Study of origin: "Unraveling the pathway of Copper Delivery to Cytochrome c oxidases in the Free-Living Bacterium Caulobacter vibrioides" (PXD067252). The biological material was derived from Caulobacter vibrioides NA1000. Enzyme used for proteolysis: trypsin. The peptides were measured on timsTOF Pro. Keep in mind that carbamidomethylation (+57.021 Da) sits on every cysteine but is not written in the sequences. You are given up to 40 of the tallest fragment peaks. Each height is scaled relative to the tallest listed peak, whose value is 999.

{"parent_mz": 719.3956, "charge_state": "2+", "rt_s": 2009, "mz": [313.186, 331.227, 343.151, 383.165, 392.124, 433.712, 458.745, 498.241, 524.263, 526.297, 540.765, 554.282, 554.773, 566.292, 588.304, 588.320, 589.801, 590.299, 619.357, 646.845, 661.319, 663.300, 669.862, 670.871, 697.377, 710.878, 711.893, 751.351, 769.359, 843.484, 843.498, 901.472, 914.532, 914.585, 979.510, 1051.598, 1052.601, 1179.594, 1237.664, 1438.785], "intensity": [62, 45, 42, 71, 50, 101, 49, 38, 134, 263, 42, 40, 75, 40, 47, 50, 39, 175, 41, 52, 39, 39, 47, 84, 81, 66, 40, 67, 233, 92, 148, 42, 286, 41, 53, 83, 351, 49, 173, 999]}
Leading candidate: VTWHASSPLQAIK (99%)
PTMs: none
Molecular formula: C66H104N18O18
Precursor mass error: -0.7 ppm
Bond coverage: 10 of 12
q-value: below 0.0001
Protein's organism: Caulobacter vibrioides
Order not shown by the fragments: I12-K13
Identified fragments:
y8	843.498
y9	914.532
y10	1051.598
y10^2	526.297
y11	1237.664
y12^2	669.862
b4	524.263
b7	769.359
b8^2	433.712
b9	979.510
b10^2	554.282
b11^2	589.801
b7-18	751.351
prec-17^2	710.878
internal-LQA	313.186
internal-HASS	383.165